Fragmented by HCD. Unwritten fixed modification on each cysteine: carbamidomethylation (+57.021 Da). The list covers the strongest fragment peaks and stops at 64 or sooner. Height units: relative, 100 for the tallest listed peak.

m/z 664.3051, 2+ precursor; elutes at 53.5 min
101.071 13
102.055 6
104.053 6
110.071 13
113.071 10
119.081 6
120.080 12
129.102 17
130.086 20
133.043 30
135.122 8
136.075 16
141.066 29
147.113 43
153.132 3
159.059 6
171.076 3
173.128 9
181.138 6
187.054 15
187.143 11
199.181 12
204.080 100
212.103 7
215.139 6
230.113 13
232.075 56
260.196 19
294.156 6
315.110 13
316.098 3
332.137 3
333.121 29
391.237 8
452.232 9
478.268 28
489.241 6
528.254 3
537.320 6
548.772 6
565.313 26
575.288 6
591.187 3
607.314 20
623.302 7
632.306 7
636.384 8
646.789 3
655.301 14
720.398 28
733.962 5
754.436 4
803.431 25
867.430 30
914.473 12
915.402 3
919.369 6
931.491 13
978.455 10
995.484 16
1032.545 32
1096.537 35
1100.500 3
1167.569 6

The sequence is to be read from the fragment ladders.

The neutral mass is 1326.596 Da for the 2+ precursor at m/z 664.3051.

From the C-terminus, the y series, with water plus one proton (19.018) as its origin:
y1 147.113: +128.095 = K
y2 260.196: +113.083 = L/I
y3 391.237: +131.041 = M
y4 478.268: +87.031 = S
y5 607.314: +129.046 = E
y6 720.398: +113.084 = L/I
y7 867.430: +147.032 = M(+15.99)
y8 995.484: +128.054 = Q
y9 1096.537: +101.053 = T
y10 1167.569: +71.032 = A
From the last y ion to the intact peptide (MH+): 160.03 = C(+57.02)

b series, read from the N-terminus, starting from a proton (1.007):
b2 232.075: +231.068 = perhaps A + C(+57.02) (order unknown)
b3 333.121: +101.046 = T

The matching peptide is CATQM(ox)LESMIK; 1326.598 Da is its calculated mass. The masses do not tell L from I, so that choice is not read from the ladders.

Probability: 0.99
Fragment annotation: 101.071: imm Q | 102.055: imm E | 104.053: imm M | 129.102: y1-H2O | 130.086: y1-NH3 | 133.043: a1 | 147.113: y1 | 204.080: a2 | 212.103: int. TQ-H2O | 230.113: int. TQ | 232.075: b2 | 260.196: y2 | 315.110: b3-H2O | 333.121: b3 | 391.237: y3 | 478.268: y4 | 489.241: y8-H2O++ | 548.772: y9++ | 575.288: y10-H2O++ | 591.187: b5-NH3 | 607.314: y5 | 632.306: precursor-CH4SO++ | 655.301: precursor-H2O++ | 720.398: y6 | 803.431: y7-CH4SO | 867.430: y7 | 919.369: b8-H2O | 931.491: y8-CH4SO | 978.455: y8-NH3 | 995.484: y8 | 1032.545: y9-CH4SO | 1096.537: y9 | 1167.569: y10